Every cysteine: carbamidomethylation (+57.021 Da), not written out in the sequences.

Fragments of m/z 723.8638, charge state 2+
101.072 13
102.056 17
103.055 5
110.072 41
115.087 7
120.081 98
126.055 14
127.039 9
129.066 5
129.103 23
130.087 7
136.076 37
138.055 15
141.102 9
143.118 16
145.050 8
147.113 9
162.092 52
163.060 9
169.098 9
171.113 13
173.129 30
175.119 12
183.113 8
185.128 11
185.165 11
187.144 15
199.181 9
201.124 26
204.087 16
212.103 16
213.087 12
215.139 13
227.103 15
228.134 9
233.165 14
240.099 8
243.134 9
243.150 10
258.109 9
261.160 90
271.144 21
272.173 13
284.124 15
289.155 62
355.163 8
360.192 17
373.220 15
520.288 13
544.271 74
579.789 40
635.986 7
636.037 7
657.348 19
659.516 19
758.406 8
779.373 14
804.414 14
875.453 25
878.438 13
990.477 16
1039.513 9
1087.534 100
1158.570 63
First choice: [Acetyl]-FVAPDAFHFTPR
Estimated confidence: 0.99
Mods: acetylation on the N-terminus
Chemical formula: C70H95N17O17
Precursor error: +2.7 ppm
Intensity explained: 64%
Organism: Homo sapiens
Observed mass: 1445.713 Da
Stretches of unproven order: F1-V2
Marked peaks:
imm. H: 110.072
imm. F: 120.081
internal AP-CO: 141.102
internal VA-CO: 143.118
a1: 162.092
internal AP: 169.098
internal VA: 171.113
y1: 175.119
internal PD: 213.087
a2: 261.160
b2-H2O: 271.144
y2: 272.173
internal APD: 284.124
b2: 289.155
internal APDA: 355.163
b3: 360.192
y3: 373.220
y4: 520.288
y9++: 544.271
y10++: 579.789
y5: 657.348
y6: 804.414
y7: 875.453
y8: 990.477
y9: 1087.534
y10: 1158.570

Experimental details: Organism of origin: Homo sapiens. Digestion of the proteins employed trypsin. Acquired with HCD fragmentation.